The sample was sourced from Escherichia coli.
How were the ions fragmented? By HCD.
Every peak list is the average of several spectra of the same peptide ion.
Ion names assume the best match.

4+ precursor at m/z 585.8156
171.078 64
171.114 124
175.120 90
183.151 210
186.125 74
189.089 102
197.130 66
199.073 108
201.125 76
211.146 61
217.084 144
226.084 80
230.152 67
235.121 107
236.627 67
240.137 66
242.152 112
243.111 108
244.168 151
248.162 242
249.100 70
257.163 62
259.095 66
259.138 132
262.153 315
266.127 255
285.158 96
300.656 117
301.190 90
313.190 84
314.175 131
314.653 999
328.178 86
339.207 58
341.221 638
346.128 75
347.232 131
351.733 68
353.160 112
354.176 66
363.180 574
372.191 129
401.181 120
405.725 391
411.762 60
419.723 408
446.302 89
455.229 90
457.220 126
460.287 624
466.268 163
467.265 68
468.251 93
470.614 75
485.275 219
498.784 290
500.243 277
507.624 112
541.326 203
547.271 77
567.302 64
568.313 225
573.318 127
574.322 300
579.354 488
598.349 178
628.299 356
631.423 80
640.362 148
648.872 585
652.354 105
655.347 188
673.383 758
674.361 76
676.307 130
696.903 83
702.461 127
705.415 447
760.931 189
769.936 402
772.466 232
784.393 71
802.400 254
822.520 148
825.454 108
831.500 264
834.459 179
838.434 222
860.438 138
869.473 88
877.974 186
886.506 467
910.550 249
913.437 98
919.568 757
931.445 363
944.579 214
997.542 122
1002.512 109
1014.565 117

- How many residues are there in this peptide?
  The peptide is 21 residues long.

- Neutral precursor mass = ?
  It is 2339.233 Da, since (m/z − 1.00728) × 4 gives that value.

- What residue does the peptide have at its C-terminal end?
  Residue: lysine (K).

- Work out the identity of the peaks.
  248.16 → y2
347.23 → y3
446.30 → y4
631.42 → y6
211.15 → y6+++
702.46 → y7
351.73 → y7++
831.50 → y8
944.58 → y9
541.33 → y10++
598.35 → y11++
648.87 → y12++
705.42 → y13++
470.61 → y13+++
769.94 → y14++
834.46 → y15++
877.97 → y16++
257.16 → b2
372.19 → b3
485.28 → b4
802.40 → b7
931.45 → b8
230.15 → y2-H2O
640.36 → y12-NH3++
696.90 → y13-NH3++
760.93 → y14-H2O++
825.45 → y15-H2O++
240.14 → b2-NH3
354.18 → b3-H2O
467.27 → b4-H2O
468.25 → b4-NH3
568.31 → b5-H2O
655.35 → b6-H2O
328.18 → b6-H2O++
784.39 → b7-H2O
913.44 → b8-H2O
457.22 → b8-H2O++
314.18 → int. IEA
346.13 → int. SEE
353.16 → int. TNH

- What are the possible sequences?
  {"KQDLTSEEITNHIEAGKVVTK": "99%"}